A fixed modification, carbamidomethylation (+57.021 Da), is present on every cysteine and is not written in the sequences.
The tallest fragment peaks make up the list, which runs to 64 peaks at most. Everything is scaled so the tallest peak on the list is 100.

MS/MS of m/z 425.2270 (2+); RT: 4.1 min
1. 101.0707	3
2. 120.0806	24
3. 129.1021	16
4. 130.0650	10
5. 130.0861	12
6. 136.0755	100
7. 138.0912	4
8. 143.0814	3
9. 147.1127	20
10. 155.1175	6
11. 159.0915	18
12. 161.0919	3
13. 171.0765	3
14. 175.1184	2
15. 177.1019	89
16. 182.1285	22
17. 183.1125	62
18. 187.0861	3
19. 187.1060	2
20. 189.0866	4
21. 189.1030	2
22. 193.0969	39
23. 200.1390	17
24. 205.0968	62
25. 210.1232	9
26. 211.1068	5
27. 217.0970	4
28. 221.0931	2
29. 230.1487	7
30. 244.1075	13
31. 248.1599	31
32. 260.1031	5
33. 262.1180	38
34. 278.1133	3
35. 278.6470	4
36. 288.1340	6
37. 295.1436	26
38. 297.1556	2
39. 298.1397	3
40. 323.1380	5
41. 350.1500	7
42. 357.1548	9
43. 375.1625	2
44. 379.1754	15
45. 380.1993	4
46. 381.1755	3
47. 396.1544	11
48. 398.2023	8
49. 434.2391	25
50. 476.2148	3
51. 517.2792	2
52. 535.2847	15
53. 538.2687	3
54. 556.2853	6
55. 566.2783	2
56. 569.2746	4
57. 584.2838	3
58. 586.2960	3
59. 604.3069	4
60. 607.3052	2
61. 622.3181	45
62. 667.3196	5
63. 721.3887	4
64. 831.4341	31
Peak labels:
622.3181: y5
248.1599: y2
434.2391: y3
147.1127: y1
159.0915: imm W
200.1390: a2
129.1021: y1-H2O
535.2847: y4
130.0861: y1-NH3
210.1232: b2-H2O
357.1548: internal-STW-H2O
398.2023: b4-H2O
230.1487: y2-H2O
211.1068: b2-NH3
604.3069: y5-H2O
721.3887: y6
584.2838: b5-H2O
101.0707: a1
476.2148: internal-STWT
298.1397: b3-NH3
297.1556: b3-H2O
517.2792: y4-H2O
375.1625: internal-STW
Candidates:
- QVSTWTK - high, 99%
Modified residues: none | Share of listed intensity explained: 29% | Cleavages seen: 6 of 6 | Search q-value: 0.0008 | Precursor neutral mass: 848.439 Da | Residues whose order the peaks leave open: none

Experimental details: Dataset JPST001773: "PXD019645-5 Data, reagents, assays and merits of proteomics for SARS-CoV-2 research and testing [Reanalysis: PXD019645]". enzyme=trypsin. Instrument of acquisition: Orbitrap Fusion Lumos.